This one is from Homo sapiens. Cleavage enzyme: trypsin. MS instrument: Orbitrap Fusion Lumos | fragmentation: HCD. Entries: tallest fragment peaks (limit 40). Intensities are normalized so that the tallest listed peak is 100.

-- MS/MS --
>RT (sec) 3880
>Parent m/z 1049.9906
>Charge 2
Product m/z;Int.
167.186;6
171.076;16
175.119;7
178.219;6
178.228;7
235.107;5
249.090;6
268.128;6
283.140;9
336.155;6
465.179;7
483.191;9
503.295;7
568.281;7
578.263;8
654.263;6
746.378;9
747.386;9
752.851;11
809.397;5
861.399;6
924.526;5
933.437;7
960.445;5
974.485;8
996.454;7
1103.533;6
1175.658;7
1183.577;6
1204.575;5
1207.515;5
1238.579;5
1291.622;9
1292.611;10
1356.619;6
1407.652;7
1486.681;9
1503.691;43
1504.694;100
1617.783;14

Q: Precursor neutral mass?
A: Using (m/z − 1.00728) × 2, the mass is 2097.967 Da.

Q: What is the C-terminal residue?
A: Arginine, i.e. R.

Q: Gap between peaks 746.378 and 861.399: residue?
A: Spacing 115.021 -> aspartate (D), residue mass 115.027.

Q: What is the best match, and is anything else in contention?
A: YATM(ox)LPDSTEIDQDTINR (0.90)

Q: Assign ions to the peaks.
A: y1 175.119, b2 235.107, b3 336.155, b4-H2O 465.179, b4 483.191, y4 503.295, b5-H2O 578.263, y6 746.378, y7 861.399, y8 974.485, y9 1103.533, y10 1204.575, y11 1291.622, y13-NH3 1486.681, y13 1503.691